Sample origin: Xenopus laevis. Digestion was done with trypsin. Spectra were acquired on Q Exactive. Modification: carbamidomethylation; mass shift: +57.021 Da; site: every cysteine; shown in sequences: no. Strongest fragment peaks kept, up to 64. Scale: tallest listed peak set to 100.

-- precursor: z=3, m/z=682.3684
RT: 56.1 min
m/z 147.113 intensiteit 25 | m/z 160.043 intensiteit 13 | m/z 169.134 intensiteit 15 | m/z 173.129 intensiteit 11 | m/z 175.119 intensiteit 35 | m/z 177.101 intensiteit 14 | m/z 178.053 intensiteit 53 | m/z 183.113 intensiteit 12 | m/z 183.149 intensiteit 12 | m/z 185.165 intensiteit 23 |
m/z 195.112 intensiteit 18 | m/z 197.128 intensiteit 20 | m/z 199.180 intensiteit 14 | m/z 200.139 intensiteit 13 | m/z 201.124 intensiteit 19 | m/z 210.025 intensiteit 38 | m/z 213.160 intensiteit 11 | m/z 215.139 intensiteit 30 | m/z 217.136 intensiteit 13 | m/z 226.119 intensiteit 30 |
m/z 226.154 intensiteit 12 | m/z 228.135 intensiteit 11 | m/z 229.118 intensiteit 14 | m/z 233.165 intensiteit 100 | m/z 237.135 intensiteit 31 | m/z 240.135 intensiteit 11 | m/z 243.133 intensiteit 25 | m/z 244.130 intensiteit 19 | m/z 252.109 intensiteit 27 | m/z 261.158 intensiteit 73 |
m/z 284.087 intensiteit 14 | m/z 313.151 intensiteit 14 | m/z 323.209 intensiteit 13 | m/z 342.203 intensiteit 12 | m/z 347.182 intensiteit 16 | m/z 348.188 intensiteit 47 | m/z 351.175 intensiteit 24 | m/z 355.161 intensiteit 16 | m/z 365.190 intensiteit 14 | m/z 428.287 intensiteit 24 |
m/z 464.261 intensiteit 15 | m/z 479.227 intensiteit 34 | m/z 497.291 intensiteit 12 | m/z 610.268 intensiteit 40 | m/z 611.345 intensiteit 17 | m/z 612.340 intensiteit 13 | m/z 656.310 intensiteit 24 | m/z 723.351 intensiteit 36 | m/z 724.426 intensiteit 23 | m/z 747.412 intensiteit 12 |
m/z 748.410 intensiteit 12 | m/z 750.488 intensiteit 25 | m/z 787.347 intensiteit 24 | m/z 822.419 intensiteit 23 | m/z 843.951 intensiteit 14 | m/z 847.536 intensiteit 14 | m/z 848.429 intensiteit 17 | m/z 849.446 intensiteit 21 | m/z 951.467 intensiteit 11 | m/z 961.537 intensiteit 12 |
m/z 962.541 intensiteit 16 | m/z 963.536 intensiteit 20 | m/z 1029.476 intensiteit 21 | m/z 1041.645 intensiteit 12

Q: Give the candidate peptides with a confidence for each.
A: FLVHNIKELEVLMMSNK
Estimated probability: 99%
Not ruled out: n/a

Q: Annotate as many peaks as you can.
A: 147.11: y1, 233.17: a2, 244.13: y2-NH3, 261.16: b2, 342.20: int LEV, 348.19: y3, 351.18: int VHN, 365.19: int HNI, 464.26: int LVHN, 479.23: y4, 497.29: b4, 610.27: y5, 612.34: b10++, 723.35: y6, 724.43: b6, 822.42: y7, 849.45: b14++, 951.47: y8, 963.54: b8-H2O

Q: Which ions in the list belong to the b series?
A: b2, b4, b6, b10 and b14.

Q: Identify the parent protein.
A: 60S ribosomal protein L32 (XELAEV_18023939mg, A0A974D5Y4), residues 109 to 125; number of other genes with the same peptide: 2.

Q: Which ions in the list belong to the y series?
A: y1, y3, y4, y5, y6, y7 and y8.

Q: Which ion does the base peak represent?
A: m/z 233.165 is a2: the first 2 residues (FL), charge 1+, minus CO.